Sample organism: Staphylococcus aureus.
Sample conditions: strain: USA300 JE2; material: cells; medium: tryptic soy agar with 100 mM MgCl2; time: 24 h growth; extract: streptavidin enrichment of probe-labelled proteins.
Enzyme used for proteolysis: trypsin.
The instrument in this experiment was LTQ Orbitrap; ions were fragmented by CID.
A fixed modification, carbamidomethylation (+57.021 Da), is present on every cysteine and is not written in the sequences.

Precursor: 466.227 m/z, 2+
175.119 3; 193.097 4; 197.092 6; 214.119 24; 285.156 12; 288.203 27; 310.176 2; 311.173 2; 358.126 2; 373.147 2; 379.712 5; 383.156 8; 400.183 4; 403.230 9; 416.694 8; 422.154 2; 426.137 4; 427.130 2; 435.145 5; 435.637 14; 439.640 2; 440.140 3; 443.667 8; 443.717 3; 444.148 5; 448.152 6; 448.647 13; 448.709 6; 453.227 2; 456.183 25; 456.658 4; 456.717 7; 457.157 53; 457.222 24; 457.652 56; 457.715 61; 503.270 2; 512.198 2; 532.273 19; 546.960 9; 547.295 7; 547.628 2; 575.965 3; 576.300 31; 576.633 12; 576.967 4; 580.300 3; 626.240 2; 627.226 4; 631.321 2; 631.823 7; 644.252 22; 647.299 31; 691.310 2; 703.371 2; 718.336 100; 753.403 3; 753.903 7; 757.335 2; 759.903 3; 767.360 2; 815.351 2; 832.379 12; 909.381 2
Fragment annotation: 175.119 y1 +R; 288.203 y2 +L; 403.230 y3 +D; 532.273 y4 +E; 647.299 y5 +D; 718.336 y6 +A; 832.379 y7 +N; 416.694 y7 2+; 214.119 b2 +VN; 285.156 b3 +A; 400.183 b4 +D; 644.252 b6 +ED; 757.335 b7 +L; 815.351 y7-NH3; 197.092 b2-NH3; 383.156 b4-NH3; 512.198 b5-NH3; 626.240 b6-H2O; 627.226 b6-NH3; 457.222 precursor-H2O 2+; 457.715 precursor-NH3 2+
Peptide call: VNADEDLR - confident
Formula: C37H62N12O16
Intensity explained: 53%
Bond coverage: 7 of 7
Residues the ladder does not order: none